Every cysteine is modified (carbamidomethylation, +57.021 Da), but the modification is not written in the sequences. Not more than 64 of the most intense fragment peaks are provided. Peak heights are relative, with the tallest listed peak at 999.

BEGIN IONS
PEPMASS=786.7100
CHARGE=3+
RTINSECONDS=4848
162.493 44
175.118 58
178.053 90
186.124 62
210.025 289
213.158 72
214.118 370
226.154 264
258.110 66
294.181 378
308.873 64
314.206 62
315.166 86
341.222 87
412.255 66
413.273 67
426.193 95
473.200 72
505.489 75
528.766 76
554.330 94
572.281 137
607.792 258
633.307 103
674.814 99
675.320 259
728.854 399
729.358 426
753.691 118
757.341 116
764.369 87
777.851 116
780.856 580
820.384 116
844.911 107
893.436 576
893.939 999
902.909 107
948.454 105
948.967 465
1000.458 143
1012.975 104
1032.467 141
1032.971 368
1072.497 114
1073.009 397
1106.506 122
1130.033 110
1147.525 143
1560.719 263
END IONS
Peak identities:
294.18	y(2) +FK
554.33	y(4) +FL
528.77	y(8)++
674.81	y(10)++ +YE
1560.72	y(12) +PD
780.86	y(12)++
844.91	y(13)++ +K
893.44	y(14)++ +P
1073.01	y(17)++ +TEQ(deam)
1130.03	y(18)++ +N
214.12	b(2) +VN
315.17	b(3) +T
902.91	b(15)++
1032.97	b(17)++ +FL
1106.51	b(18)++ +F
948.97	y(15)-H2O++
426.19	b(4)-H2O
186.12	a(2)
226.15	int. PK
893.94	y(14)++ iso1
Proposed sequence: VNTEQ(deam)PKPDYEACRDFLFK
How sure: fairly confident, 95%
Formula: C105H156N26O34S
Protein: N-acyl-aliphatic-L-amino acid amidohydrolase (C06A6.4, Q5WRS4)
Species: Caenorhabditis elegans
Residues whose order the peaks leave open: E4-Q5, P8-D9, Y10-E11, A12-D15, F16-L17

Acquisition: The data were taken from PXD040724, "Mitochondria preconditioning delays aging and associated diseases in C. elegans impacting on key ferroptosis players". Biological source: Caenorhabditis elegans. Peptides were produced with trypsin as the protease. The measurements were made on Q Exactive.